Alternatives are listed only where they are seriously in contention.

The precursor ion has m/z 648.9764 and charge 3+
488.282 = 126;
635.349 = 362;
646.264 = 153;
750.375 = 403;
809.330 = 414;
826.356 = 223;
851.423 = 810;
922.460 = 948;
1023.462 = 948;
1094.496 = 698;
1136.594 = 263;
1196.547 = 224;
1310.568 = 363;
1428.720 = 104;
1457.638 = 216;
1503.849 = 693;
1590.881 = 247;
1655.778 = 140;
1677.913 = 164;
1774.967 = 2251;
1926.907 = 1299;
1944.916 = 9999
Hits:
#1 HAHGDQYK[+86.0368]ATDFVVDR: 0.90
PTMs: hydroxyisobutyrylation on K8
Monoisotopic mass: 1943.9126 Da
Explained intensity: 75%
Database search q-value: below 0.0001
Protein: Isocitrate dehydrogenase [NADP], mitochondrial (Idh2, P54071)
Location: 173-188
Measured neutral mass: 1943.907 Da
Peak assignments:
488.28  y4
635.35  y5
750.38  y6
851.42  y7
922.46  y8
1136.59  y9
646.26  b6
809.33  b7
1023.46  b8
1094.50  b9
1310.57  b11
1457.64  b12
1655.78  b14
1944.92  parent

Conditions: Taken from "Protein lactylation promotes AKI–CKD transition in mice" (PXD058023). Taxonomy: Mus musculus. Experimental condition: material: kidney. Proteins were cut into peptides with trypsin. Analysis was carried out on timsTOF Pro. The peak lists were processed by MaxQuant, which moves fragments of known charge to their 1+ m/z.